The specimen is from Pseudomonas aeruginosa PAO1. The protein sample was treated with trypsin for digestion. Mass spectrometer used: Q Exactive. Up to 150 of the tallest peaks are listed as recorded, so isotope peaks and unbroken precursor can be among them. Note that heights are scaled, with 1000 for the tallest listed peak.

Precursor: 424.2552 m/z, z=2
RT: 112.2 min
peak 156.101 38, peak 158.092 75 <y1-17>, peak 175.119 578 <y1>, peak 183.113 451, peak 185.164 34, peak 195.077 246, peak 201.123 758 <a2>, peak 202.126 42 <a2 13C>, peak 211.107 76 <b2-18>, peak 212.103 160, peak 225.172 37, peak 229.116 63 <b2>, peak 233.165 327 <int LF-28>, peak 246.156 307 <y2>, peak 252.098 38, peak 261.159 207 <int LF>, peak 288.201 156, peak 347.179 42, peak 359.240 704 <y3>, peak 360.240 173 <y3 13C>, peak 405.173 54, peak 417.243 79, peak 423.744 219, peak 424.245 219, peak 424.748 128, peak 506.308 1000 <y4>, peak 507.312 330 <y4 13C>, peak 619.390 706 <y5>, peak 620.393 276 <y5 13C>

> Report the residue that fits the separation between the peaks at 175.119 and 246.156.
The distance between the peaks is 71.037, which fits the residue mass of alanine (A), 71.037.

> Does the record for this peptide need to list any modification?
The answer is no.

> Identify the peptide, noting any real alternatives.
EVLFLAR
Confidence in the match: high, 99%
Other candidates: none close

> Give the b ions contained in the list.
b2.

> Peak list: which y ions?
y1, y2, y3, y4 and y5.

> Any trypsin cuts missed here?
None were missed.